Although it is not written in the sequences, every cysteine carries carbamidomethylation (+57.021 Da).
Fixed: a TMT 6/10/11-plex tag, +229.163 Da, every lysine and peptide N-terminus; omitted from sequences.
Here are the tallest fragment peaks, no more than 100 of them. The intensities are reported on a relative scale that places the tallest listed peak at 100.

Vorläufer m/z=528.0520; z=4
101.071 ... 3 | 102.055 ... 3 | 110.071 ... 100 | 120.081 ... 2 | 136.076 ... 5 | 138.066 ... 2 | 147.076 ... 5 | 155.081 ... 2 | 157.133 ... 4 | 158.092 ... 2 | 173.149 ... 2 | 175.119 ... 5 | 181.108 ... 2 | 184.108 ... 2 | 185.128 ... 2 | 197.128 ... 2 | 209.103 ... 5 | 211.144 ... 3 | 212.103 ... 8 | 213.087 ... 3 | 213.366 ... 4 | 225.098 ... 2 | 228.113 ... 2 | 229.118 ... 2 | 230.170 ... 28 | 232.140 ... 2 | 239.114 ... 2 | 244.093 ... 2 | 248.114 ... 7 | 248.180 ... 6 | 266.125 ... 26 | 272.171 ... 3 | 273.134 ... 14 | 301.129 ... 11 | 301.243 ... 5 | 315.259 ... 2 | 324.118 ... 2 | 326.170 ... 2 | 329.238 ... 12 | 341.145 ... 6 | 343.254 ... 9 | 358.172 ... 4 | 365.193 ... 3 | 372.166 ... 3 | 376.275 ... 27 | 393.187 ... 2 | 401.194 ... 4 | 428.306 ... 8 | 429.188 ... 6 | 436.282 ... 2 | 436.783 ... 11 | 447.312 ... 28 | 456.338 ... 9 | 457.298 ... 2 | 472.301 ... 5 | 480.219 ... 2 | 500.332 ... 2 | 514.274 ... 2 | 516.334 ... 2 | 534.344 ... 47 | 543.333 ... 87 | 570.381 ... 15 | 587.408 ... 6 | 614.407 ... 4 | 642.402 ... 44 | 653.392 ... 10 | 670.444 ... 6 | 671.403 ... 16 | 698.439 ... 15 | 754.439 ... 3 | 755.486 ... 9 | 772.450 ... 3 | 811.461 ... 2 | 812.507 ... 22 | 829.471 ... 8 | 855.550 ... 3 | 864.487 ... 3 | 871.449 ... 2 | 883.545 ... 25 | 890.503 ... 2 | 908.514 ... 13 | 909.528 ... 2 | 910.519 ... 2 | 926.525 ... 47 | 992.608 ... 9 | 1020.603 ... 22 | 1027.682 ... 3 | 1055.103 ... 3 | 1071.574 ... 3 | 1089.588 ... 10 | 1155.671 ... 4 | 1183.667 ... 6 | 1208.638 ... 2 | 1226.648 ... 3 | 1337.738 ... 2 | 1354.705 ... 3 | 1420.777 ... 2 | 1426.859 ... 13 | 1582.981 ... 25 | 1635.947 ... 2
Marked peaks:
110.071	imm H
136.076	imm Y
155.081	PG internal
181.108	AH-CO internal
209.103	AH internal
225.098	HS internal
230.170	intact tag
239.114	TH internal
266.125	GAH internal
273.134	HY-CO internal
301.129	HY internal
301.243	a_1
329.238	b_1
372.166	AHY internal
376.275	y_1
393.187	PGTH internal
428.306	b_2
429.188	GAHY internal
447.312	y_2
480.219	PGTHS internal
516.334	y_3-H2O
534.344	y_3
543.333	b_3
614.407	a_4
642.402	b_4
653.392	y_4-H2O
671.403	y_4
754.439	y_5-H2O
755.486	b_5
772.450	y_5
811.461	y_6-H2O
812.507	b_6
829.471	y_6
855.550	a_7
883.545	b_7
908.514	y_7-H2O
926.525	y_7
992.608	a_8
1020.603	b_8
1071.574	y_8-H2O
1089.588	y_8
1155.671	a_9
1183.667	b_9
1208.638	y_9-H2O
1226.648	y_9
1337.738	b_11
1354.705	y_11
1420.777	b_12-H2O
Best hit: VVDVIGAHYPGTHSAK - high, 99%
Chemical formula: C90[13C]8H155N23[15N]2O26
Precursor error: +0.2 ppm
Matched intensity: 75%
Cleavages seen: 15 of 15
Protein's organism: Homo sapiens
Measured neutral mass: 2108.179 Da

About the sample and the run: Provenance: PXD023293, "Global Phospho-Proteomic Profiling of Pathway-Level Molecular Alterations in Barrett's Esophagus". The sample was prepared from Homo sapiens. Experimental condition: material: esophageal biopsy; multiplexed: Barrett's esophagus, paired adjacent normal and non-Barrett's control biopsies. The sample was digested using trypsin. The mass spectrometer was Q Exactive HF-X. These are deconvoluted peaks, so an ion of higher charge, the precursor included, can appear at its 1+ m/z.